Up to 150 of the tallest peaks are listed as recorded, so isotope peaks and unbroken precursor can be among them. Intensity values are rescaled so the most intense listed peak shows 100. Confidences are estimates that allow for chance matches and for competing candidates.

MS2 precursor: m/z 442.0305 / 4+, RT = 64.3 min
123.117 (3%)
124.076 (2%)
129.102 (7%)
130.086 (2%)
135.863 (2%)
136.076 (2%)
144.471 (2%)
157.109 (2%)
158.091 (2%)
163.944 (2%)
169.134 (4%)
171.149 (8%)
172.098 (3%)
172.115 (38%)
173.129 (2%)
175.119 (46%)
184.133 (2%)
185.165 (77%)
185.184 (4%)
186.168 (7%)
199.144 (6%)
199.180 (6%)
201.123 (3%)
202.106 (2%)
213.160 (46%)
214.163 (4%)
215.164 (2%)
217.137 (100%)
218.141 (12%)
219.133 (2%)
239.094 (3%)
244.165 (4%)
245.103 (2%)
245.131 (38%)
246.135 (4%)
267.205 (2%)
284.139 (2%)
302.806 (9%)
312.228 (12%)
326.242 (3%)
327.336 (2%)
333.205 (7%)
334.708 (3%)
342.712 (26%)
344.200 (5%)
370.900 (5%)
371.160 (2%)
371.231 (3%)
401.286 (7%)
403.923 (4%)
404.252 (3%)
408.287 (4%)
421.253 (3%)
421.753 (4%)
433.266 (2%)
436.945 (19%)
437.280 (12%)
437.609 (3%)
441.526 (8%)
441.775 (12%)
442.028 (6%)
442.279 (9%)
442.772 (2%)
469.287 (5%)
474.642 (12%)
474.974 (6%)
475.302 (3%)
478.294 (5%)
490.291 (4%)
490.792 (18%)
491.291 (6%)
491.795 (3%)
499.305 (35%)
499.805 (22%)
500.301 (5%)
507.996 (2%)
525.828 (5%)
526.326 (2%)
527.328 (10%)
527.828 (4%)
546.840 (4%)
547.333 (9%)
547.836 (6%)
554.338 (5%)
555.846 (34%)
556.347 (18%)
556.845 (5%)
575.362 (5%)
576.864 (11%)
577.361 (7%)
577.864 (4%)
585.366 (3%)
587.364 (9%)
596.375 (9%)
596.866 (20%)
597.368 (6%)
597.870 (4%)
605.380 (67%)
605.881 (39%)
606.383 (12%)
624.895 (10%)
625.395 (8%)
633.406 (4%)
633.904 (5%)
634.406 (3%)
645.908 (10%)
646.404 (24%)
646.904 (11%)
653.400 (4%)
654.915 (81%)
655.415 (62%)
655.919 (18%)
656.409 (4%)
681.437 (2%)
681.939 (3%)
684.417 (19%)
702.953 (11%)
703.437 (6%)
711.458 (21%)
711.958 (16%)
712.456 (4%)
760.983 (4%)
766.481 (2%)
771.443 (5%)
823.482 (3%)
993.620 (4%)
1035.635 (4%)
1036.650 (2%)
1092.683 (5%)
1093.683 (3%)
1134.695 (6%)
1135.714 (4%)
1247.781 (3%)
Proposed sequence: MLVIVVLPVRNSLRR, 99%
Mods: none
Elemental formula: C79H145N25O18S
Monoisotopic mass: 1764.0920 Da
Error: +0.5 ppm
Intensity explained: 73%
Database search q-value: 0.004
Source protein: E3 ubiquitin-protein ligase MYCBP2 (Mycbp2, Q7TPH6)
Protein's organism: Mus musculus
Peak assignments:
175.119,y1
499.305,y8(2+)
333.205,y8(3+)
555.846,y9(2+)
370.900,y9(3+)
605.380,y10(2+)
403.923,y10(3+)
654.915,y11(2+)
436.945,y11(3+)
711.458,y12(2+)
474.642,y12(3+)
760.983,y13(2+)
245.131,b2
344.200,b3
157.109,y1-H2O
158.091,y1-NH3
490.792,y8-NH3(2+)
1092.683,y9-H2O
546.840,y9-H2O(2+)
547.333,y9-NH3(2+)
596.375,y10-H2O(2+)
596.866,y10-NH3(2+)
645.908,y11-H2O(2+)
646.404,y11-NH3(2+)
217.137,a2
442.028,prec(4+)
171.149,int(VV-CO)
173.129,int(SL-CO)
185.165,int(LV-CO)
199.144,int(VV)
201.123,int(SL)
213.160,int(LV)
312.228,int(VIV)
326.242,int(LVI)
186.168,int(LV-CO)+i
214.163,int(LV)+i
218.141,a2+i
246.135,b2+i
371.231,y9(3+)+i
437.280,y11(3+)+i
442.279,prec(4+)+i
474.974,y12(3+)+i
491.291,y8-NH3(2+)+i
491.795,y8-NH3(2+)+2i
499.805,y8(2+)+i
547.836,y9-NH3(2+)+i
556.347,y9(2+)+i
556.845,y9(2+)+2i
597.368,y10-NH3(2+)+i
597.870,y10-NH3(2+)+2i
605.881,y10(2+)+i
606.383,y10(2+)+2i
646.904,y11-NH3(2+)+i
655.415,y11(2+)+i
655.919,y11(2+)+2i
711.958,y12(2+)+i
712.456,y12(2+)+2i
1093.683,y9-H2O+i

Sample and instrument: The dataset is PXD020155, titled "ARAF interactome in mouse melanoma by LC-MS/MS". Sample origin: Mus musculus. The sample: strain: NRAS-mutated mouse melanoma cells; material: cultured melanoma cells; medium: HAM F-12 with 10% fetal bovine serum; extract: anti-ARAF immunoprecipitation, on-bead tryptic digest. The proteins had been digested by trypsin. Fragmentation was carried out by HCD, with Q Exactive HF-X as the instrument.